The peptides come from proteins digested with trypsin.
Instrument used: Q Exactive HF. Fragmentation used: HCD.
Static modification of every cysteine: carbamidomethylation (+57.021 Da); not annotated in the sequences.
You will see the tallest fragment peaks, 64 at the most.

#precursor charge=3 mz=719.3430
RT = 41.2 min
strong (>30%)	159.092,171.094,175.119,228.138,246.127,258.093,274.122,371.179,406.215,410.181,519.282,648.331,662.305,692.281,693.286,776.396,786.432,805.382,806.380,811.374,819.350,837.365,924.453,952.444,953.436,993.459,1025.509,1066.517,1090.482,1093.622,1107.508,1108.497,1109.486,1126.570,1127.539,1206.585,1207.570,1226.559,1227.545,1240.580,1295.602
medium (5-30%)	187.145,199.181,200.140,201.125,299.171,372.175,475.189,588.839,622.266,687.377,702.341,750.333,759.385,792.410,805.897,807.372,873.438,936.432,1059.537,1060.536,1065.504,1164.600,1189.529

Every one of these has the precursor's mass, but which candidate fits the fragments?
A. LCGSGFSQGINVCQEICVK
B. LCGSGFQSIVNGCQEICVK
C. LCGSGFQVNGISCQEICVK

LCGSGFQSIVNGCQEICVK, option B. b and y ion matches: 8 for A, 11 for B and 8 for C.

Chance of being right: 0.99
Annotation:
246.127	a(2)
274.122	b(2)
406.215	y(3)
475.189	b(5)
622.266	b(6)
648.331	y(5)
750.333	b(7)
759.385	y(6)-NH3
776.396	y(6)
819.350	b(8)-H2O
837.365	b(8)
936.432	y(7)
993.459	y(8)
1090.482	y(9)-NH3
1107.508	y(9)
1189.529	y(10)-NH3